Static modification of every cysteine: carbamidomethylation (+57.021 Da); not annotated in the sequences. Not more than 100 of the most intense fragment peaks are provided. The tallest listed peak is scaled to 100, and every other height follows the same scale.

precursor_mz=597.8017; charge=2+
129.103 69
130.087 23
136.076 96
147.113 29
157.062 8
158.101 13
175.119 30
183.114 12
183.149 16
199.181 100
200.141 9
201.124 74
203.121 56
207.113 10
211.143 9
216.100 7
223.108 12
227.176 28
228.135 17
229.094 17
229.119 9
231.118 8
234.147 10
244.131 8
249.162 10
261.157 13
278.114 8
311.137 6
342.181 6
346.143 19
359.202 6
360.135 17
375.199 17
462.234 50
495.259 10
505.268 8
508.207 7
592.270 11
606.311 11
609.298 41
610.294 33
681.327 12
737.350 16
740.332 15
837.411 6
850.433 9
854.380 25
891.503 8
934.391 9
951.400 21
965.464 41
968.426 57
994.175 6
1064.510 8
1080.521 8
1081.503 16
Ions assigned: 199.18 [a2+] | 129.10 [y1-H2O+] | 968.43 [y8+] | 462.23 [y4+] | 609.30 [y5+] | 147.11 [y1+] | 227.18 [b2+] | 854.38 [y7+] | 130.09 [y1-NH3+] | 951.40 [y8-NH3+] | 360.14 [int NNM] | 375.20 [y3+] | 1081.50 [y9+] | 740.33 [y6+] | 261.16 [y2+] | 592.27 [y5-NH3+] | 244.13 [y2-NH3+]
Ranked matches:
  ILNNMFSNNK | confident
Formula: C51H83N15O16S; Error: +2.1 ppm; Bonds covered: 9 of 9
Probably co-isolated: MVDIMTAEASK, 2+, precursor 598.29. Ions: 231.12 [b2+] | 234.15 [y2+] | 346.14 [b3+] | 606.31 [y6+] | 737.35 [y7+] | 850.43 [y8+] | 965.46 [y9+]

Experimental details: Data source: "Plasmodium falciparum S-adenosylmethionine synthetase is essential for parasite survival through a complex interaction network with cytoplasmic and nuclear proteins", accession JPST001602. Peptides were produced with trypsin as the protease. Fragmentation used: HCD.